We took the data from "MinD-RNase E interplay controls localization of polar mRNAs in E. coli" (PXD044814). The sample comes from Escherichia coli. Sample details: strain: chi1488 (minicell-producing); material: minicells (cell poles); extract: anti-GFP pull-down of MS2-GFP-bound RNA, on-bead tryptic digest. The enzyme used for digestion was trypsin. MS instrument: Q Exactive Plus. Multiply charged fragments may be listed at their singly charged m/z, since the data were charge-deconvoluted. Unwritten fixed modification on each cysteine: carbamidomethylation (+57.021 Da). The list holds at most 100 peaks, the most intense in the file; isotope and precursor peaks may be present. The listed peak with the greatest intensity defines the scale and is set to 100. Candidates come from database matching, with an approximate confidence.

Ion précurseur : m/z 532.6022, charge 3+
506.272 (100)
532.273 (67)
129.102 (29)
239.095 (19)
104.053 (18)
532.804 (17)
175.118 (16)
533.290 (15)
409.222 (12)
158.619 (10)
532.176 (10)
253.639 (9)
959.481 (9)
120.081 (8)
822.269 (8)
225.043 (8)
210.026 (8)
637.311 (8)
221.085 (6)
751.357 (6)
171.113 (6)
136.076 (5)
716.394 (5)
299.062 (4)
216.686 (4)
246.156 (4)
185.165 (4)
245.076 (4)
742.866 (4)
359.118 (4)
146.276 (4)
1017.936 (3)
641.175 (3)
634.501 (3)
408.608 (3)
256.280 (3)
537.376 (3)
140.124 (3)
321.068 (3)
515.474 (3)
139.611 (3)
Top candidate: M(ox)KILVDENMPYAR
Reliability: very high
Formula: C69H114N18O21S2 | Precursor mass error: +0.0 ppm | Share of listed intensity explained: 44% | Bonds covered: 7 of 12 | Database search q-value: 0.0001 | Protein's organism: Escherichia coli | Observed mass: 1594.785 Da
Fragment assignments:
175.118 → y1
246.156 → y2
409.222 → y3
506.272 → y4
253.639 → y4++
637.311 → y5
751.357 → y6
716.394 → b6
959.481 → b8
537.376 → b5-CH4SO
245.076 → int. DE
359.118 → int. DEN
104.053 → imm. M
136.076 → imm. Y